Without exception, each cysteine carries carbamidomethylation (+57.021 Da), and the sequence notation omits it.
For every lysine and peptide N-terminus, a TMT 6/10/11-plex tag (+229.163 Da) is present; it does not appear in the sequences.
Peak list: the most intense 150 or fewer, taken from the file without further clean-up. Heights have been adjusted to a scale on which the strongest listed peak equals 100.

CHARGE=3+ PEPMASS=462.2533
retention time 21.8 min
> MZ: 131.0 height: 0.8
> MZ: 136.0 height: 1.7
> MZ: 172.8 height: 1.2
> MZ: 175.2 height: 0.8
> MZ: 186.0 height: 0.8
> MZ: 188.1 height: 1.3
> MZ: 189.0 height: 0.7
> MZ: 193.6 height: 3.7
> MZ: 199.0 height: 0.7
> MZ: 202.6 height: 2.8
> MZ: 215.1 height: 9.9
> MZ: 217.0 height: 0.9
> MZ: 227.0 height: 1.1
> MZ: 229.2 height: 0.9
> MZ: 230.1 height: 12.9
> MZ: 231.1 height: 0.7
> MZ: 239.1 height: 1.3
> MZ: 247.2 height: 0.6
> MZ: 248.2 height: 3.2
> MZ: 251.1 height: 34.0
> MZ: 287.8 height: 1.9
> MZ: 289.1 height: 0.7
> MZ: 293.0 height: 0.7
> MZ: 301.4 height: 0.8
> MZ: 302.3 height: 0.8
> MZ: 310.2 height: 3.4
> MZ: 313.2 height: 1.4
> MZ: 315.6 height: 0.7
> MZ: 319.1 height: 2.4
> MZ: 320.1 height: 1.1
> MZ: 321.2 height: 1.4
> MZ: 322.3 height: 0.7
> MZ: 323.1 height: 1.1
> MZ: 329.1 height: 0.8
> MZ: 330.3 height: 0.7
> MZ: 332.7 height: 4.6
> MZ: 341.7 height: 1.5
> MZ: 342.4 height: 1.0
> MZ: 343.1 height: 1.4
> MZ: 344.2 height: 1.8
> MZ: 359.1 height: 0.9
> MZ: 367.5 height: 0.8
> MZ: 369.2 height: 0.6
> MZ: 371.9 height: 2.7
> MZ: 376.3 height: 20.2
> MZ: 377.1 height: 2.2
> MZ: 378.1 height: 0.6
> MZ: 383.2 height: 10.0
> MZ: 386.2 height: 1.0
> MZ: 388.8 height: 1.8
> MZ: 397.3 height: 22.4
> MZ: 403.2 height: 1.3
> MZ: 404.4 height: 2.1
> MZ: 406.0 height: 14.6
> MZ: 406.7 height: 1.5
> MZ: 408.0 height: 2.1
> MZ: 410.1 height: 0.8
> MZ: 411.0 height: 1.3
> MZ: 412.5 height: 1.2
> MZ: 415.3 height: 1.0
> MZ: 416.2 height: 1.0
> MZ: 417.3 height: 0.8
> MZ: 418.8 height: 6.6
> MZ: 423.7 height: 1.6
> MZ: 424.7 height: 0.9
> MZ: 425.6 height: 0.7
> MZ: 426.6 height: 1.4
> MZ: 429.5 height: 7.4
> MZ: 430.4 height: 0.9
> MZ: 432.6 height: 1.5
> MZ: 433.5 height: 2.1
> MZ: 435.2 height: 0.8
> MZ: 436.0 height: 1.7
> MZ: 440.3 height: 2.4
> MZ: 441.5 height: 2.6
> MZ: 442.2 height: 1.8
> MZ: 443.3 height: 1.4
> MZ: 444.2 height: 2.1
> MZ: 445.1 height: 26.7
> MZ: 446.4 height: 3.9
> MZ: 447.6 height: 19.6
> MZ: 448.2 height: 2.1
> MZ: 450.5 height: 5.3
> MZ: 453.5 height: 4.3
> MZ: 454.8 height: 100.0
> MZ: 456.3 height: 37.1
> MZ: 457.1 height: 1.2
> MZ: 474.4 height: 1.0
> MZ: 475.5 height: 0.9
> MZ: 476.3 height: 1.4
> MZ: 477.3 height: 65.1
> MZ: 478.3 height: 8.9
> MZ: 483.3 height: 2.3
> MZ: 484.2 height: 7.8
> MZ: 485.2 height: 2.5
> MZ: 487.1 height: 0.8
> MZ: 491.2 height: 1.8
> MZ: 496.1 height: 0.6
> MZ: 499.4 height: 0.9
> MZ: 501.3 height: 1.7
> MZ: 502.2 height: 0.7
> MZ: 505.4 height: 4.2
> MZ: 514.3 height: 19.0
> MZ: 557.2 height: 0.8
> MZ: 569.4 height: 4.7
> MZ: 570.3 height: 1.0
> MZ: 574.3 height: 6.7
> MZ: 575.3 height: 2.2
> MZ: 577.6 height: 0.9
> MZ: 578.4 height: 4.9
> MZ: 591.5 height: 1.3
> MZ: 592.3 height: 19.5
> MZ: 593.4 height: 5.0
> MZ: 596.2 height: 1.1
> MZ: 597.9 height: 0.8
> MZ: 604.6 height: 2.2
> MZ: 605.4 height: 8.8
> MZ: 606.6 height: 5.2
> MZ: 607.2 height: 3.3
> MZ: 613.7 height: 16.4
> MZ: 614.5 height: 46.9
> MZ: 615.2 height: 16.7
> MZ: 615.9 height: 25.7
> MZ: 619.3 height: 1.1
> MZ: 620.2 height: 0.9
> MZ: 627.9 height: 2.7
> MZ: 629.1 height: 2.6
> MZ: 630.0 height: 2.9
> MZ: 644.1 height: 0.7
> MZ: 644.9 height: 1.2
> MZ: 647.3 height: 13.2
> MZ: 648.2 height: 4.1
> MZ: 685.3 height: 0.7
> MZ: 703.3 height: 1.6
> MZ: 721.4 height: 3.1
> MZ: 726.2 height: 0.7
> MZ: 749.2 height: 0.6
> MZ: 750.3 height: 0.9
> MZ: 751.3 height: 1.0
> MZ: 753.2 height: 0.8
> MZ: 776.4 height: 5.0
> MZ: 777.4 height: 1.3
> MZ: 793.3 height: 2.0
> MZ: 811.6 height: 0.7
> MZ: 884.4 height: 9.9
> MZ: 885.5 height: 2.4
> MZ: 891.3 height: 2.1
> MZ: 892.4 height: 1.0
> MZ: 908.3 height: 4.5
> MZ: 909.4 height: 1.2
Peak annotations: b(5) 2+ (454.8) | y(2) (477.3) | p-H2O 3+ (456.3) | b(2) 2+ (251.1) | b(4) 2+ (397.3) | y(1) (376.3) | y(3) (592.3) | b(3)-NH3 (647.3) | y(5) (884.4) | y(2) M+1 (478.3) | y(3) M+1 (593.4) | b(5) (908.3) | b(6) 2+ (505.4) | b(3)-NH3 M+1 (648.2) | y(4) (721.4) | y(5) M+1 (885.5) | b(2)-H2O (483.3) | y(1) M+1 (377.1) | b(5) M+1 (909.4)
Call: RDYEDTK (prob. 0.99)
Modifications: only the fixed ones
Molecular formula: C54[13C]8H99N13[15N]2O20
Calculated mass: 1383.7400 Da
Precursor mass error: -1.4 ppm
Bond coverage: 5 of 6
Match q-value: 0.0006
Observed mass: 1383.738 Da
Residues whose order the peaks leave open: R1-D2

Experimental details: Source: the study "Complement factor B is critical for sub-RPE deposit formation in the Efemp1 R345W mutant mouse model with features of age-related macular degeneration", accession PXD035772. The specimen is from Mus musculus. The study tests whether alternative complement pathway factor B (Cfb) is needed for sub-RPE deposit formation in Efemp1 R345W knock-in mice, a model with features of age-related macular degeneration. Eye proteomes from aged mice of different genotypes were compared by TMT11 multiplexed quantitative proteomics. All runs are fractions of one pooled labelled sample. Peptides were generated by digestion with trypsin. Instrument = Orbitrap Fusion Lumos; fragmentation = CID. Fragment tolerance: 0.5 m/z.